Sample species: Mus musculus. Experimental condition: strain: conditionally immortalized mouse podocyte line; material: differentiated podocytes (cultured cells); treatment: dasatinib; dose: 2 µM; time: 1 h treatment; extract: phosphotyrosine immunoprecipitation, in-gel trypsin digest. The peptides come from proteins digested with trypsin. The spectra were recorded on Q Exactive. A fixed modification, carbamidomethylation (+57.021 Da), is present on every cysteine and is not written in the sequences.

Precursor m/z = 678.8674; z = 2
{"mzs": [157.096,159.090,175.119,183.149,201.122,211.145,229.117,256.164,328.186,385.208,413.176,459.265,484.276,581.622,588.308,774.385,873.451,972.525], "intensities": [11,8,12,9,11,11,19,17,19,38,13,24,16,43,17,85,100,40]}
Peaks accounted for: 175.119 (y1), 459.265 (y5), 588.308 (y6), 774.385 (y7), 873.451 (y8), 972.525 (y9), 157.096 (b2), 256.164 (b3), 385.208 (b4), 484.276 (b5), 201.122 (int. VE-CO), 229.117 (int. VE), 328.186 (int. VVE), 159.090 (immonium W)
Interpretation: GVVEVVWEGLGGR (confidence 99%)
Modified residues: none; Calculated mass: 1355.7197 Da; Mass error: +0.4 ppm; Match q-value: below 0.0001; Precursor neutral mass: 1355.720 Da; Order not shown by the fragments: G1-V2, G9-G12